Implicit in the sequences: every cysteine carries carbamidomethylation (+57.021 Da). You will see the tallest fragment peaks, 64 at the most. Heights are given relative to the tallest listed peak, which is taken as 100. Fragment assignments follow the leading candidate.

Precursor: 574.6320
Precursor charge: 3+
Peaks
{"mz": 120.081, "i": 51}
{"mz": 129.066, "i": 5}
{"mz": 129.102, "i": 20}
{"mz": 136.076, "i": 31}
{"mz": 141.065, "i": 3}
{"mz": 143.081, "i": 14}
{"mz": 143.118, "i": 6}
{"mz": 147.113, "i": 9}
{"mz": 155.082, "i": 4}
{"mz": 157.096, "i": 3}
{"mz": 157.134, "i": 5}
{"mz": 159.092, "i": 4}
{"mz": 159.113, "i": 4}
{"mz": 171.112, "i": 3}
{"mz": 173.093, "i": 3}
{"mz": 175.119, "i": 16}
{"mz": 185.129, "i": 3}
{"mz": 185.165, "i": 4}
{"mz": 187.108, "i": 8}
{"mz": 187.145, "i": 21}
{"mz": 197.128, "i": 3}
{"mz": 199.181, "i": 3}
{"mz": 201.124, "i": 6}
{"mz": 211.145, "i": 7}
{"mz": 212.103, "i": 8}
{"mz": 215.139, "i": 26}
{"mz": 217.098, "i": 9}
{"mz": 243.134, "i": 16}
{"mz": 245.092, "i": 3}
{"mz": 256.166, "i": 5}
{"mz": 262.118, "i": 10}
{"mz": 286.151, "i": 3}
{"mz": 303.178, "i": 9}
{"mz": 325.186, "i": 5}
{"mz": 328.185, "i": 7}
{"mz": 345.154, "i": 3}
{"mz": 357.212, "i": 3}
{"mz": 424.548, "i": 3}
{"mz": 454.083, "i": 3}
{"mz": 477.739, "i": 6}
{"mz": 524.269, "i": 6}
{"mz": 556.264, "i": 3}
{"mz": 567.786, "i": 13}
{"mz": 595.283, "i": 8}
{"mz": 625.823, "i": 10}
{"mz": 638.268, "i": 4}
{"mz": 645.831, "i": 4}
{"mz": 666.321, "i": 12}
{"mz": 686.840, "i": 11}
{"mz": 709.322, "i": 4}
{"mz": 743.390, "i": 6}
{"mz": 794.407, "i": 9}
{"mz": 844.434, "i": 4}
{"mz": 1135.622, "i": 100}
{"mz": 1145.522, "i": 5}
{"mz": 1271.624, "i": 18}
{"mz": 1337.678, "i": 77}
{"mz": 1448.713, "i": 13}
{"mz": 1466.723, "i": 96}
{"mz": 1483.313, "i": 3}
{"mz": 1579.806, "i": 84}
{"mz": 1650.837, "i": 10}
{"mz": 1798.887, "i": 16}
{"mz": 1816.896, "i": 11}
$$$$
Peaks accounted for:
ion	m/z
y1 +R	175.12
y3 +AG	303.18
y5 +YE	595.28
y6 +A	666.32
y10	1135.62
y11^2 +D	625.82
y12 +S	1337.68
y13 +E	1466.72
y14 +L	1579.81
y15 +A	1650.84
b2 +AA	143.08
b3 +L	256.17
b12^2	645.83
y3-17	286.15
y13-18	1448.71
int AG	129.07
int AL-28	157.13
int AL	185.13
int LE-28	215.14
int LE	243.13
imm. Y	136.08
Proposed peptides:
#1 AALESDTRVLAYEAGR (confidence 0.99)
Formula: C73H120N22O26
Calculated monoisotopic mass: 1720.8744 Da
Intensity explained: 62%
Cleavages seen: 11 of 15
Neutral mass: 1720.874 Da
Stretches of unproven order: T7-L10, A14-G15

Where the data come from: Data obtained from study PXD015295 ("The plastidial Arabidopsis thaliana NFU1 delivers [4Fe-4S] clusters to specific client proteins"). The sample was prepared from Arabidopsis thaliana. Recorded for this sample: material: seedlings; time: 14 days; extract: anti-GFP co-immunoprecipitate. The proteins were cleaved with trypsin. Note that the instrument was Q Exactive. Multiply charged fragments may be listed at their singly charged m/z, since the data were charge-deconvoluted.